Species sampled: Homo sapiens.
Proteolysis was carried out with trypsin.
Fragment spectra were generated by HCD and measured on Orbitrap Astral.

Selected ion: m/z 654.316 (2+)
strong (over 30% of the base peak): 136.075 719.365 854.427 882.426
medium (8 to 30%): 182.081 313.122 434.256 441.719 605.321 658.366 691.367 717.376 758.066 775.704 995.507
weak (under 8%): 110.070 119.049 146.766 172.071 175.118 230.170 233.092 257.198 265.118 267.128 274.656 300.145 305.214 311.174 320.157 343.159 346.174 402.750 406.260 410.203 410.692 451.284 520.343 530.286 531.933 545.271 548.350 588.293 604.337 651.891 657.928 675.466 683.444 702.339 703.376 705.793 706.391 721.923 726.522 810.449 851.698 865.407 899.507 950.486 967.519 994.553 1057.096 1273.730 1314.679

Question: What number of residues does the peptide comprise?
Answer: 8 residues in total.

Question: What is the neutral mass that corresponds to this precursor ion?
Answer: Neutral mass: 1306.617 Da; formula: (m/z − 1.00728) × 2.

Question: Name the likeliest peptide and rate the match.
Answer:
- (+304.21)-ENGNYIMY: 0.99

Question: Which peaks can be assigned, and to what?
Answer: 136.075 imm. Y, 172.071 internal NG, 182.081 y1+, 305.214 whole tag, 313.122 y2+, 406.260 a1+, 434.256 b1+, 530.286 b2-H2O+, 588.293 b3-NH3+, 605.321 b3+, 691.367 a4+, 702.339 b4-NH3+, 719.365 b4+, 854.427 a5+, 865.407 b5-NH3+, 882.426 b5+, 967.519 a6+, 995.507 b6+